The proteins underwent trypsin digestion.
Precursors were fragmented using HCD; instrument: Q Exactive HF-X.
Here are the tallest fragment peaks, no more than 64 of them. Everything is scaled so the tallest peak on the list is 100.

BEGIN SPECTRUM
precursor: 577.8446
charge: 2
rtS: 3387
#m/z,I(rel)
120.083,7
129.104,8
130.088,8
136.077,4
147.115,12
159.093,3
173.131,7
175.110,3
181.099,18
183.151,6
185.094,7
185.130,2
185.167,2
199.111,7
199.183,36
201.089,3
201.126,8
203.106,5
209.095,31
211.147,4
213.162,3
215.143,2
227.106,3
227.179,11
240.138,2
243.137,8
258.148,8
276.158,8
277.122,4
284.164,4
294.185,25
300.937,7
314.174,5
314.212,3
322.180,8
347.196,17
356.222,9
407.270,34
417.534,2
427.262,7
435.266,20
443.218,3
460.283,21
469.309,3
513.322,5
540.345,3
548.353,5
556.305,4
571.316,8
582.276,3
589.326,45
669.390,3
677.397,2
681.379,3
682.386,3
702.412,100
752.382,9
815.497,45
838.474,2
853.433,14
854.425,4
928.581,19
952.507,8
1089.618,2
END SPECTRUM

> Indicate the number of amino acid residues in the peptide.
It contains 10 residues.

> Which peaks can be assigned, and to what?
y1 = 147.115 | y2 = 276.158 | y3 = 347.196 | y4 = 460.283 | y5 = 589.326 | y6 = 702.412 | y7 = 815.497 | y8 = 928.581 | y9++ = 513.322 | b2 = 227.106 | y1-H2O = 129.104 | y1-NH3 = 130.088 | y2-H2O = 258.148 | y5-H2O = 571.316 | b2-H2O = 209.095 | b3-H2O = 322.180 | b4-H2O = 435.266 | b5-H2O = 548.353 | b6-H2O = 677.397 | a2 = 199.111 | int PI-CO = 183.151 | int LA = 185.130 | int II-CO = 199.183 | int AE = 201.089 | int PI = 211.147 | int LE-CO = 215.143 | int II = 227.179 | int LE = 243.137 | int ELA = 314.174 | int ILE = 356.222 | int LELA = 427.262 | int ELAE = 443.218 | int IILE = 469.309

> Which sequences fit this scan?
EPIILELAEK
P(correct): 0.99

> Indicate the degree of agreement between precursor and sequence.
Calculated m/z 577.8370 implies an error of +13.2 ppm.